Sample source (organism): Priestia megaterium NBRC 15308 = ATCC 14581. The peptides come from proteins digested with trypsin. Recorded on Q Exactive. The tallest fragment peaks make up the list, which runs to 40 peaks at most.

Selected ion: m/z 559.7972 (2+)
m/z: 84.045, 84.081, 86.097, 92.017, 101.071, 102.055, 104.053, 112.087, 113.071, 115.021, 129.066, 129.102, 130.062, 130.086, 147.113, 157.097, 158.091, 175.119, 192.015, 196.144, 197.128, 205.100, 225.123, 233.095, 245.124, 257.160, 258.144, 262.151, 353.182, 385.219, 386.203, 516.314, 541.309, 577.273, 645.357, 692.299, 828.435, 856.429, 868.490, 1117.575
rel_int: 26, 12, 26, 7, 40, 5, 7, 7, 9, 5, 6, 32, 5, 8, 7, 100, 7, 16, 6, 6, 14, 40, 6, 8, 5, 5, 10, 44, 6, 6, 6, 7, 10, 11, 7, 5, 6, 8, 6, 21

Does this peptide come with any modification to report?
None to report.

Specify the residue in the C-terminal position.
K = lysine.

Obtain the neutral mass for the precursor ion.
From (m/z − 1.00728) × 2 we get 1117.580 Da.

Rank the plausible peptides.
* TMQIELQQK	0.99

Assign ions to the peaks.
101.07	Imm-Q
205.10	a2
129.10	y1-H2O
86.10	Imm-L/I
84.05	Imm-E-H2O
84.08	Imm-K-NH3
258.14	y2-NH3
233.10	b2
130.09	y1-NH3
147.11	y1
104.05	Imm-M
516.31	y4
645.36	y5
868.49	y7-H2O
386.20	y3-NH3
385.22	y3-H2O
257.16	y2-H2O
102.06	Imm-E

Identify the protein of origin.
UPF0342 protein BG04_2859 (BG04_2859, A0A0B6ASA0), residues 47 to 55.

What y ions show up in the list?
y1, y4 and y5.

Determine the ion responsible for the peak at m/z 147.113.
Identity of m/z 147.113: y1 - the last residue (K), charge 1+.

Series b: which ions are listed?
b2.